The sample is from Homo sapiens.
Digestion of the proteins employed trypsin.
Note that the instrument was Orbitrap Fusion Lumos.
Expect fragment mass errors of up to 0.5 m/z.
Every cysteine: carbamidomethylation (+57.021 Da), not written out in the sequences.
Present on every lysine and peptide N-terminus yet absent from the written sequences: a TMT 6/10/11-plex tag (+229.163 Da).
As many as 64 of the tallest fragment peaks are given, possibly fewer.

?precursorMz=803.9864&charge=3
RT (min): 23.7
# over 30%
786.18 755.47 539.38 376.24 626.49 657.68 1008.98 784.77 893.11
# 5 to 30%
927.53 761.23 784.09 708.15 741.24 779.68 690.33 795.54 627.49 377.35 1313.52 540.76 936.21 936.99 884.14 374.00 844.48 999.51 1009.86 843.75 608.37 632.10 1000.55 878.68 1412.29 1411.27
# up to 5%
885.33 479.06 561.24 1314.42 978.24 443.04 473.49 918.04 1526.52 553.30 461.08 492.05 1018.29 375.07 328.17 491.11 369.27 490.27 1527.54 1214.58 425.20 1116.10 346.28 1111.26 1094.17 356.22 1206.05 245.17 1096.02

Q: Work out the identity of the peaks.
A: 376.24 = y1 | 377.35 = y1 13C | 443.04 = y5++ | 539.38 = y2 | 561.24 = b3 | 626.49 = y3 | 627.49 = y3 13C | 657.68 = b10-H3PO4++ | 690.33 = b4 | 708.15 = y9-H2O++ or y9-NH3++ | 755.47 = y4 | 761.23 = b5 | 779.68 = b12-H3PO4++ | 843.75 = b13-H3PO4++ | 884.14 = b13-H2O++ or y5 | 893.11 = b13++ | 927.53 = b14-H2O++ | 936.21 = b14++ | 978.24 = b7 | 999.51 = y6 | 1000.55 = y6 13C | 1008.98 = b15-H2O++ | 1214.58 = b9-H3PO4 | 1313.52 = b10-H3PO4 | 1314.42 = b10-H3PO4 13C | 1526.52 = b11 | 1527.54 = b11 13C

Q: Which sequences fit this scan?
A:
1. SEDEAGCS[Phospho]S[Phospho]VDEESYK | 99%

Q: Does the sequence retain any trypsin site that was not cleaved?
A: Missed sites: 0.

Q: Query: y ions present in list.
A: y1, y2, y3, y4, y5 and y6.